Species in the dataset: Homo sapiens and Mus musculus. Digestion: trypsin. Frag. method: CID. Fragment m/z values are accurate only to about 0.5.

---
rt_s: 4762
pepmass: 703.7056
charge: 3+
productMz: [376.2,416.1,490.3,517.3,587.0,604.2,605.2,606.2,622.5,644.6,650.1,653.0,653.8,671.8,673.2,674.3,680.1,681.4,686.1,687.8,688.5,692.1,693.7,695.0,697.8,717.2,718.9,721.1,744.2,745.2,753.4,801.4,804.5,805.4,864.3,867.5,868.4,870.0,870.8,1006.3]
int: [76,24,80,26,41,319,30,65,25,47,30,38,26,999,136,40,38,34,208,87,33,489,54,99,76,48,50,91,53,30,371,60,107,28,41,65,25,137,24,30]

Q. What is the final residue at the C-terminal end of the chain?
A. Lysine, K.

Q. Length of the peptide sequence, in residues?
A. The peptide has 16 residues.

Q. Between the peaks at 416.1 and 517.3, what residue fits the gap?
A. It works out to 101.2, which fits threonine (T) (residue mass 101.0).

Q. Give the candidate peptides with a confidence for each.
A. [TMT6plex]-SVTGVMSDNSGQLNNK[TMT6plex]
Estimated confidence: high

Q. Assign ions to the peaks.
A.
| m/z | ion |
|---|---|
| 376.2 | y1 |
| 490.3 | y2 |
| 604.2 | y3 |
| 718.9 | y11^2+ |
| 416.1 | b2 |
| 517.3 | b3 |
| 673.2 | b5 |
| 804.5 | b6 |
| 1006.3 | b8 |
| 753.4 | b13^2+ |
| 867.5 | b15^2+ |
| 687.8 | b12-H2O^2+ |
| 605.2 | y3 isotope |
| 674.3 | b5 isotope |
| 805.4 | b6 isotope |

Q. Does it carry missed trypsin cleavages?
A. No missed sites.

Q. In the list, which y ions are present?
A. y1, y2, y3 and y11.

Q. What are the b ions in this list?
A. b2, b3, b5, b6, b8, b13 and b15.